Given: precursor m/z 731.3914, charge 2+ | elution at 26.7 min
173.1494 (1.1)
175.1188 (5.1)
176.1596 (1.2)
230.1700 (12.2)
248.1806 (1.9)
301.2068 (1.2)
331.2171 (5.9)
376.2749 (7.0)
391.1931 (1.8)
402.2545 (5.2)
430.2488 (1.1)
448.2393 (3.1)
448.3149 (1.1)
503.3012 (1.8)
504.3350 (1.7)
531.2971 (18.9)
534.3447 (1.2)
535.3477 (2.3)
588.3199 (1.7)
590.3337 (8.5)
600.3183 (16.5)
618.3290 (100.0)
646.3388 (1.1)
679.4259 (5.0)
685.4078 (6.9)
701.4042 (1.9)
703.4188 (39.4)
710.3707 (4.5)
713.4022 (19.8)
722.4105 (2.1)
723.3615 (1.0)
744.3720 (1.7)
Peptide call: [TMT6plex]-AEVTLGGVDTDR (prob. 90%)
Elemental formula: C58[13C]4H105N16[15N]O23
Monoisotopic mass: 1460.7674 Da
Error: +0.6 ppm
Intensity explained: 9%
Bonds covered: 4 of 11
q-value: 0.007
Protein's organism: Oceanidesulfovibrio marinus
Residues whose order the peaks leave open: V3-D9, T10-D11
Ions assigned: 175.1188 [y1], 230.1700 [intact tag], 301.2068 [b1], 391.1931 [y3], 402.2545 [a2], 430.2488 [b2]

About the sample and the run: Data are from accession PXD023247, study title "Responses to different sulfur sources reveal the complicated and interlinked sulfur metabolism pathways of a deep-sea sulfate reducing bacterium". Organism: Oceanidesulfovibrio marinus. The sample: run type: fraction series; strain: CS1; material: cells. Digestion enzyme: trypsin. Instrument used: Q Exactive Plus. Fragmentation used: HCD.